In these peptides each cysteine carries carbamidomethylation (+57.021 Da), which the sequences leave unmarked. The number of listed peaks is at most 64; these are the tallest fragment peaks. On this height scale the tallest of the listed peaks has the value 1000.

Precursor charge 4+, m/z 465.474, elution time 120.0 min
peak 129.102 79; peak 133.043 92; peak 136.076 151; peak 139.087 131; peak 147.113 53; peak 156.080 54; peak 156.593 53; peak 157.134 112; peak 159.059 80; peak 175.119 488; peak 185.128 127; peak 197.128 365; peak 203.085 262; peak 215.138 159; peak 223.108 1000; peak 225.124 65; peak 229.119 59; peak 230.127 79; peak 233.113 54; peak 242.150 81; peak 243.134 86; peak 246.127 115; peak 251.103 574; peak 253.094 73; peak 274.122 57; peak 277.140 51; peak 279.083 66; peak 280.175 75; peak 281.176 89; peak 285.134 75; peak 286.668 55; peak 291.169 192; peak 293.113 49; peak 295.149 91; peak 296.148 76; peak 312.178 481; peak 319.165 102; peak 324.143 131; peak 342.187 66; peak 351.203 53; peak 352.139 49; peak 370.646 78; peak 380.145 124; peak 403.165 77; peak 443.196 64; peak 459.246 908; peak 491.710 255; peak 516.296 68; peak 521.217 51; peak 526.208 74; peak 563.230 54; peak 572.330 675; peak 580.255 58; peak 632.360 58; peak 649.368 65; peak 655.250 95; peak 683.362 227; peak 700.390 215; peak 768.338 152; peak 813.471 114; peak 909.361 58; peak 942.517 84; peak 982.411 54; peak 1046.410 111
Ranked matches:
1. M[Oxidation]MLDHCLELQLFHR (55%)
2. MM[Oxidation]LDHCLELQLFHR (40%)
Protein match: Spectrin alpha chain, non-erythrocytic 1 (Sptan1, P16546)
Location: 1439-1452
Neutral mass: 1857.867 Da
Ion assignments for the first candidate:
459.246 → y3
572.330 → y4
175.119 → y1
312.178 → y2
683.362 → y5-NH3
700.390 → y5
813.471 → y6
1046.410 → b8
133.043 → immonium C(cam)
295.149 → y2-NH3
942.517 → y7
230.127 → y3^2+
403.165 → int(CLE)
526.208 → int(LDHC)
342.187 → y5-NH3^2+
279.083 → b2
443.196 → b4-CH4SO
580.255 → b9^2+
286.668 → y4^2+
982.411 → b8-CH4SO
156.593 → y2^2+

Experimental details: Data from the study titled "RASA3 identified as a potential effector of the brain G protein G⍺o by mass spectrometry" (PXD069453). The sample under study is from Mus musculus. Experimental condition: material: whole brain lysate immunoprecipitate; treatment: anti-Gαo IP, GDP; dose: 100 µM nucleotide; extract: gel plug in-gel tryptic digest. Digestion of the proteins employed trypsin. Acquired on Q Exactive Plus with HCD.